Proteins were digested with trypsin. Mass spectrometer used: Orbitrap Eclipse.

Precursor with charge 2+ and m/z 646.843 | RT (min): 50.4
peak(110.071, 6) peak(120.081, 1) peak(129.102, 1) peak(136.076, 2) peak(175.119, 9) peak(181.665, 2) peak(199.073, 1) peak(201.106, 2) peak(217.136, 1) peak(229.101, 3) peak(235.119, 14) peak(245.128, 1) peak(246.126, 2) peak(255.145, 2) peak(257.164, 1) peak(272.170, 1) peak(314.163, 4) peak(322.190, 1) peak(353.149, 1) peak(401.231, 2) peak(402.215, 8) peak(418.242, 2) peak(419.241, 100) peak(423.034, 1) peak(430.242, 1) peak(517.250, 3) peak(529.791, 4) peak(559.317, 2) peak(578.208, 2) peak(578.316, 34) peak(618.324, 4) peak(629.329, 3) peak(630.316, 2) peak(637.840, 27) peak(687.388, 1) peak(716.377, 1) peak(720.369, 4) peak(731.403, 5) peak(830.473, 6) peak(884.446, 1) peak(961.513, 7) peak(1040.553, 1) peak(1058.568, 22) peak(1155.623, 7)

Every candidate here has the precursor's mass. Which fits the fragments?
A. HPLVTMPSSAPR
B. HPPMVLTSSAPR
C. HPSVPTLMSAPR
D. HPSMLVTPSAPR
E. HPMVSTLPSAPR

Answer: B
b and y ions that find a matching peak: 8 for A, 12 for B, 8 for C, 8 for D and 8 for E.

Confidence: almost certain, 99%
Assignments: 175.12 = y1, 272.17 = y2, 430.24 = y4, 618.32 = y6, 731.40 = y7, 830.47 = y8, 961.51 = y9, 1058.57 = y10, 529.79 = y10²⁺, 1155.62 = y11, 578.32 = y11²⁺, 235.12 = b2, 255.15 = y2-NH3, 1040.55 = y10-H2O, 314.16 = b3-H2O, 637.84 = precursor-H2O²⁺, 201.11 = int(PM-CO), 229.10 = int(PM), 629.33 = int(PMVLTS), 110.07 = H immonium